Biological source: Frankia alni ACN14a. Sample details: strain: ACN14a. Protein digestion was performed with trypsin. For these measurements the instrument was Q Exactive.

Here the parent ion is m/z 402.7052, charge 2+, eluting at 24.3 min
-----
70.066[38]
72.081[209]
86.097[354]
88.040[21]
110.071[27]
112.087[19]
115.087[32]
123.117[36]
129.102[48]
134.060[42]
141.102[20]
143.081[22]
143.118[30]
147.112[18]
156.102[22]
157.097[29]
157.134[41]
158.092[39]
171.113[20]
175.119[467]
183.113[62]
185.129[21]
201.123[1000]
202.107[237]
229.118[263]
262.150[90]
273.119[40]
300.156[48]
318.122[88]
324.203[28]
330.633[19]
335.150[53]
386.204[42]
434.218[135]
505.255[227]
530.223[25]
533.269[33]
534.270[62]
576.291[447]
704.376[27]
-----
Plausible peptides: {"DLAAVC[+57.0215]R": "99%"}
Modified residues: carbamidomethylation on C6
Elemental formula: C32H57N11O11S
Monoisotopic mass: 803.3960 Da
Error: -0.2 ppm
Bond coverage: 5 of 6
Protein match: Bifunctional protein FolD 2 (folD2, Q0RI14)
Protein positions: 195-201
Order not fixed by the main ion series: D1-L2
Peak labels:
y1 175.119
y2 335.150
y3 434.218
y4 505.255
y5 576.291
b2 229.118
b3 300.156
y1-NH3 158.092
y2-NH3 318.122
a1 88.040
a2 201.123
int(AA-CO) 115.087
int(AA) 143.081
int(AV-CO) 143.118
int(LA-CO) 157.134
int(AV) 171.113
int(LA) 185.129
imm. V 72.081
imm. L/I 86.097
imm. R-NH3 112.087